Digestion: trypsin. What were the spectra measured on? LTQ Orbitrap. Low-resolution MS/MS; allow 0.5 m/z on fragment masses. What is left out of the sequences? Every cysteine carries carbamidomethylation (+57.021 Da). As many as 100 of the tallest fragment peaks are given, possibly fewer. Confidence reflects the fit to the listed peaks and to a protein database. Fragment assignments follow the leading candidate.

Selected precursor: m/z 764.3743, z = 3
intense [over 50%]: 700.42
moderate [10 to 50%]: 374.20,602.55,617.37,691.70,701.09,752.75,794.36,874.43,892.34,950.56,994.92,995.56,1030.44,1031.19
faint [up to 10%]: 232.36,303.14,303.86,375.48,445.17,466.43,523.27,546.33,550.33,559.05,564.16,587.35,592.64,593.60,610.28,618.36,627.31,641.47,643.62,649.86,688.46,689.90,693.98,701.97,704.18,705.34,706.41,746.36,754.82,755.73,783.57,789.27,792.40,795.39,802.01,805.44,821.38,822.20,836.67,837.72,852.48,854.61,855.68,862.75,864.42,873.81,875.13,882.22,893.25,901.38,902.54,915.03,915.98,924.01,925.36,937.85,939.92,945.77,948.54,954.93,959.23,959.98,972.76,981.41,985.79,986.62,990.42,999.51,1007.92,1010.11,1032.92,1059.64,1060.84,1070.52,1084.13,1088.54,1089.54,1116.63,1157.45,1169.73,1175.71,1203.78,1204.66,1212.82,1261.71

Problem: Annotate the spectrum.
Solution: 303.14 y3 +AGR, 374.20 y4 +A, 546.33 y6 +TA, 617.37 y7 +A, 688.46 y8 +A, 1116.63 y12, 1203.78 y13 +S, 602.55 y13²⁺, 700.42 y15²⁺ +PV, 948.54 y21²⁺, 564.16 b5, 821.38 b8 +GSL, 892.34 b9 +A, 873.81 b18²⁺, 924.01 b19²⁺ +T, 959.23 b20²⁺ +A, 994.92 b21²⁺ +A, 1030.44 b22²⁺ +A, 523.27 b6-H3PO4, 610.28 b7-H3PO4, 794.36 b9-H3PO4, 874.43 b9-H2O, 1070.52 b11-H2O, 875.13 b19-H3PO4²⁺, 950.56 b20-H2O²⁺, 691.70 y15-H2O²⁺ or y15-NH3²⁺, 1088.54 b11 or y23²⁺, 618.36 y7 13C, 795.39 b9-H3PO4 13C, 822.20 b8 13C, 893.25 b9 13C, 1204.66 y13 13C

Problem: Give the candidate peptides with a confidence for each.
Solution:
* DLS(+79.97)PAGSLAPVSPLM(+15.99)AAATAAAGR (prob. 95%)